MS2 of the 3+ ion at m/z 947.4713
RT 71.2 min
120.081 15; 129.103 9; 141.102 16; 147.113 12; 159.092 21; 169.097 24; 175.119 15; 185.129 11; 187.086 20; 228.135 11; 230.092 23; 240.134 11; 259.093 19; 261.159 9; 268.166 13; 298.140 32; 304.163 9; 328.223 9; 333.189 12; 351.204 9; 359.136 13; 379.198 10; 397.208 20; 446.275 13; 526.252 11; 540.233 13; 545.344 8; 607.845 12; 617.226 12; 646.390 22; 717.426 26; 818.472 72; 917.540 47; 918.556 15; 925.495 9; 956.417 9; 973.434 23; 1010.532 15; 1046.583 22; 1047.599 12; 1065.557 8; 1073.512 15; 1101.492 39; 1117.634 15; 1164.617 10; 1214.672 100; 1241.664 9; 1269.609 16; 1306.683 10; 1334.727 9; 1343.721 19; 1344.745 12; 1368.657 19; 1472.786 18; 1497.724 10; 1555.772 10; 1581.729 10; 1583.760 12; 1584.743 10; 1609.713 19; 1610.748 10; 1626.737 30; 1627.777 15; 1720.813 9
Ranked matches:
1) [Carbamyl]-WEEELSRQPAVEEPAEVTATVLASR	99%
Elemental formula: C122H194N34O44
Organism: Homo sapiens
Peak assignments: 1214.672 [y12]; 818.472 [y8]; 917.540 [y9]; 1101.492 [b8]; 298.140 [internal EPA]; 1626.737 [b13]; 717.426 [y7]; 169.097 [internal PA]; 230.092 [b1]; 973.434 [b7]; 646.390 [y6]; 1046.583 [y10]; 159.092 [immonium W]; 397.208 [internal PAVE]; 1343.721 [y13]; 1609.713 [b13-NH3]; 1368.657 [b11]; 259.093 [internal EE]; 1472.786 [y14]; 141.102 [internal PA-CO]; 1269.609 [b10]; 175.119 [y1]; 1117.634 [y11]; 446.275 [y4]; 359.136 [b2]; 268.166 [internal PAV]; 607.845 [y12 2+]; 617.226 [b4]; 333.189 [y3]; 185.129 [internal LA]; 526.252 [internal PAVEE]; 1497.724 [b12]; 1241.664 [y23 2+]; 925.495 [y18-H2O 2+]; 956.417 [b7-NH3]; 545.344 [y5]

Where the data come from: Sample: Homo sapiens. Sample conditions: clinical group: histologically normal; time: adult; material: monocytes; extract: basic reversed-phase peptide fractionation; method: basic reversed-phase fractionation, LTQ Orbitrap Elite; fraction: 07. The peptides result from digestion with trypsin. Fragmentation type: HCD.